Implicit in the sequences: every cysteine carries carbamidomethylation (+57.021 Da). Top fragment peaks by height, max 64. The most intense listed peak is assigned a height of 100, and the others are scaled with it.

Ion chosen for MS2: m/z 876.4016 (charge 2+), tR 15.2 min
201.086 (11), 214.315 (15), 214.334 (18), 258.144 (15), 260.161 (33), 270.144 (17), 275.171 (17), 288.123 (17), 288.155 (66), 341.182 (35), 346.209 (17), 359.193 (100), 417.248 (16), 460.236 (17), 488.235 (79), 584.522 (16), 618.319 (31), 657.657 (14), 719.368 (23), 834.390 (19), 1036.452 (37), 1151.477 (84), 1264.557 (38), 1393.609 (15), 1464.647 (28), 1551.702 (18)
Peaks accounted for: 201.086 = internal-AE, 258.144 = y2-NH3, 260.161 = a2, 270.144 = b2-H2O, 275.171 = y2, 288.155 = b2, 341.182 = b3-H2O, 346.209 = y3, 359.193 = b3, 417.248 = y4, 488.235 = b4, 618.319 = y7, 719.368 = y8, 834.390 = y9, 1036.452 = y11, 1151.477 = y12, 1264.557 = y13, 1393.609 = y14, 1464.647 = y15, 1551.702 = y16
Interpretation: K[Lactyl]SAEIDSDDTGGSAAQK, 0.75
Precursor neutral mass: 1750.789 Da

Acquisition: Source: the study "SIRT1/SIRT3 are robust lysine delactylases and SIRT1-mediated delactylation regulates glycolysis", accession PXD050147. The specimen is from Homo sapiens. Experimental condition: strain: HepG2; material: cells; health: hepatoblastoma; genotype: SIRT1 knockout; extract: lysine lactylation peptide enrichment (pan anti-Kla). Proteolytic enzyme: trypsin. Mass spectrometer Q Exactive HF, fragmentation HCD.